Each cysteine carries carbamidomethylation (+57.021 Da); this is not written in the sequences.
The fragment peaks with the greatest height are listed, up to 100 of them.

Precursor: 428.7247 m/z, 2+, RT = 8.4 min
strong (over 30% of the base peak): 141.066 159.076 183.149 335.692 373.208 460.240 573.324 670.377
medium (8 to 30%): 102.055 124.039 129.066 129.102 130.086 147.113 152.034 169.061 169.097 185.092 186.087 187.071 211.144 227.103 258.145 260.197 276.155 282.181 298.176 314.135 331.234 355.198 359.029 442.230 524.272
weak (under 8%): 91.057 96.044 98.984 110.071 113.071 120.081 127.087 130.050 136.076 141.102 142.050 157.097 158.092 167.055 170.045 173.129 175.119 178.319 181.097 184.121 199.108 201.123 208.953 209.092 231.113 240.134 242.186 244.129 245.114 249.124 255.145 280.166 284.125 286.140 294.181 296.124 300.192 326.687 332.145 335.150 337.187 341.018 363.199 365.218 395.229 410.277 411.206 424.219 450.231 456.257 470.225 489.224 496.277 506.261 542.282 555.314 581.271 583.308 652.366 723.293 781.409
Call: GEPLSPEK, high
Modifications: none
Chemical formula: C37H61N9O14
Precursor mass error: +1.2 ppm
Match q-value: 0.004
From protein: Immunoglobulin mu heavy chain (P0DOX6)
Position in protein: 492-499
Organism: Homo sapiens
Observed mass: 855.435 Da
Order taken from the database: G1-E2
Peaks accounted for: [(102.06, "imm(E)"), (129.10, "y1-18"), (130.09, "y1-17"), (147.11, "y1"), (157.10, "internal SP-28"), (159.08, "a2"), (169.06, "b2-18"), (173.13, "internal LS-28"), (183.15, "internal PL-28"), (185.09, "internal SP"), (187.07, "b2"), (199.11, "internal EP-28"), (201.12, "internal LS"), (209.09, "internal EP-18"), (211.14, "internal PL"), (227.10, "internal EP"), (258.15, "y2-18"), (276.16, "y2"), (280.17, "internal PLS-18"), (284.13, "b3"), (296.12, "internal SPE-18"), (298.18, "internal PLS"), (314.14, "internal SPE"), (326.69, "y6-18^2"), (335.69, "y6^2"), (355.20, "y3-18"), (373.21, "y3"), (395.23, "internal PLSP"), (442.23, "y4-18"), (460.24, "y4"), (524.27, "internal PLSPE"), (555.31, "y5-18"), (573.32, "y5"), (652.37, "y6-18"), (670.38, "y6"), (781.41, "y7-18")]

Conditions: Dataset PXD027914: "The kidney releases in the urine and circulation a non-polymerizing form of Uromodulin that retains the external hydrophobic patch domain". The sample comes from Homo sapiens. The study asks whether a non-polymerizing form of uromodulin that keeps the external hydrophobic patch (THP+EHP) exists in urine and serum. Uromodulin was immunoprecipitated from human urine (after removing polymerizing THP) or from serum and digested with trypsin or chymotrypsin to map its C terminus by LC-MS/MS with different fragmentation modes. Recorded for this sample: method: Orbitrap Fusion Lumos, trypsin digest, EThcD. Enzyme used for proteolysis: trypsin. Method used for fragmentation: HCD.